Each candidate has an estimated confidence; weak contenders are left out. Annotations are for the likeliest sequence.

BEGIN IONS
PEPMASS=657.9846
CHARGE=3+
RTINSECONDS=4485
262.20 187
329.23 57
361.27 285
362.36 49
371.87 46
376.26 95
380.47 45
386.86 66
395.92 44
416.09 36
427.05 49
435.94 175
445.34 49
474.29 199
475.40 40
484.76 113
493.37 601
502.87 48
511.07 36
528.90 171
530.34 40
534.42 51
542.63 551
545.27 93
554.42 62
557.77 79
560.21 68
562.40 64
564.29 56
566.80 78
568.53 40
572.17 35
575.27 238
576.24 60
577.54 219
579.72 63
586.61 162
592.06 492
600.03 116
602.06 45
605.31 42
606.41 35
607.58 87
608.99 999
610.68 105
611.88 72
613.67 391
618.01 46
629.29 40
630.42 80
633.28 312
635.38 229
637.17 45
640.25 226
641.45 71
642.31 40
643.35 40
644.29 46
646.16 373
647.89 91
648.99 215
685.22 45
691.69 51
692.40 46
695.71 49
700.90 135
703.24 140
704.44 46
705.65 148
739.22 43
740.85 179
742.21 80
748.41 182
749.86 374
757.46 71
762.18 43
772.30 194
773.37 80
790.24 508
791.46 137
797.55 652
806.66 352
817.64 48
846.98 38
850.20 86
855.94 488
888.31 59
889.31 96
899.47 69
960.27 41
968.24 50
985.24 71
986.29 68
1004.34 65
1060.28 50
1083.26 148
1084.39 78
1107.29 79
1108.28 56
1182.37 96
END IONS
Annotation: 262.20 (y2 +SR), 361.27 (y3 +V), 474.29 (y4 +L), 575.27 (y5 +T), 703.24 (y6 +Q), 790.24 (y7 +S), 395.92 (y7++), 889.31 (y8 +V), 445.34 (y8++), 502.87 (y9++ +D), 566.80 (y10++ +Q), 545.27 (b2 +(tmt)-WE), 1083.26 (b6), 1182.37 (b7 +V), 592.06 (b7++), 635.38 (b8++ +S), 749.86 (b10++ +QT), 806.66 (b11++ +L), 855.94 (b12++ +V), 742.21 (b4-H3PO4), 586.61 (b8-H3PO4++), 700.90 (b10-H3PO4++), 740.85 (b10-H2O++), 757.46 (b11-H3PO4++), 797.55 (b11-H2O++), 542.63 (b7-H3PO4++ or b6++), 362.36 (y3 13C), 475.40 (y4 13C), 576.24 (y5 13C), 704.44 (y6 13C)
Top hit: (tmt)-WES(ph)QQDVSQTLVSR
Assignment confidence: secure, 99%
Mods: a TMT 6/10/11-plex tag on the N-terminus and phosphorylation on S3
Mass error: +0.9 ppm
Share of listed intensity explained: 45%
Bonds covered: 10 of 13
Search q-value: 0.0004
Residues the ladder does not order: W1-E2, S3-Q4, S13-R14

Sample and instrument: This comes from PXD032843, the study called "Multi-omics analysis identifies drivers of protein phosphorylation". The material is from Mus musculus. Experimental condition: strain: Collaborative Cross strains (mixed in multiplex); material: liver; treatment: fasted 6 hours; extract: Fe-NTA phosphopeptide enrichment; multiplexed samples: male and female mice of 58 Collaborative Cross strains plus pooled reference. Proteolysis was carried out with trypsin. Ion dissociation was performed by CID. Fragment tolerance: 0.5 m/z.